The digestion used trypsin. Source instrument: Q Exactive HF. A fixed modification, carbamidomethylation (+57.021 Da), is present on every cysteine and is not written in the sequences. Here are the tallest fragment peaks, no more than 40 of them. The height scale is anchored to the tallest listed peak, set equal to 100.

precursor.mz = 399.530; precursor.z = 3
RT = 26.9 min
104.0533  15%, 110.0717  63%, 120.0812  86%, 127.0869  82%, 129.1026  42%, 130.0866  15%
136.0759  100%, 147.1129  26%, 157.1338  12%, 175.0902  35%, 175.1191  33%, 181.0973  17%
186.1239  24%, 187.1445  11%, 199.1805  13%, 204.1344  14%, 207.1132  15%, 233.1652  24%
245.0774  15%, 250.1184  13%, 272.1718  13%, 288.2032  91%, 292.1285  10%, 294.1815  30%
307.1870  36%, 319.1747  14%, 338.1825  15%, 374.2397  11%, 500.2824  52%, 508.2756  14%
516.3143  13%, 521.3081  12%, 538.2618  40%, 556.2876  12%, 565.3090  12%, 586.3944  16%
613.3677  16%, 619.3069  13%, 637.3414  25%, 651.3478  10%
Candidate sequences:
1) AMDEIHPDLR | 90%
Molecular formula: C50H81N15O17S; Calculated mass: 1195.5656 Da; Matched intensity: 30%; Backbone bonds with an ion: 4 of 9; Neutral mass: 1195.568 Da; Stretches of unproven order: A1-I5, P7-D8
Annotation: 104.0533 Imm-M, 110.0717 Imm-H, 175.0902 a2, 175.1191 y1, 288.2032 y2, 319.1747 y5++, 500.2824 y4, 637.3414 y5